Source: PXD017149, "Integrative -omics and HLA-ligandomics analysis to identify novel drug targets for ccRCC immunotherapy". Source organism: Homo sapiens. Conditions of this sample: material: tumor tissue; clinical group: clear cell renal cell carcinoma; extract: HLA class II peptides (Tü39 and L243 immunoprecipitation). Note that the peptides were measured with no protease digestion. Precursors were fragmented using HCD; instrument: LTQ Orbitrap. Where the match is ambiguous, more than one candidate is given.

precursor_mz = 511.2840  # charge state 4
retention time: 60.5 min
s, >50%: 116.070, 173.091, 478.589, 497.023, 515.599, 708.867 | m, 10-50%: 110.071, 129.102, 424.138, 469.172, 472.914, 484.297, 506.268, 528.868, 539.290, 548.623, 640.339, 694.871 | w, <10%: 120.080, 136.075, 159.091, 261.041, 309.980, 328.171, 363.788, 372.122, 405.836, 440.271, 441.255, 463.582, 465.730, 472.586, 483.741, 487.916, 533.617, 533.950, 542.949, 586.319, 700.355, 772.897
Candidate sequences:
1. ERPRLWVMPNHQVLLGP: 90%
Elemental formula: C93H148N28O22S | Precursor error: +1.2 ppm | Share of listed intensity explained: 54% | Bonds covered: 7 of 16 | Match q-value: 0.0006 | Source protein: Proline-rich acidic protein 1 (PRAP1, Q96NZ9) | Taxon: Homo sapiens | Order taken from the database: E1-N10
Assigned peaks: 110.07 -> immonium H, 116.07 -> y1+, 159.09 -> immonium W, 173.09 -> y2+, 472.91 -> b11+++, 515.60 -> b12+++, 548.62 -> b13+++, 586.32 -> b14+++, 640.34 -> b10++, 700.36 -> b11-NH3++, 708.87 -> b11++, 772.90 -> b12++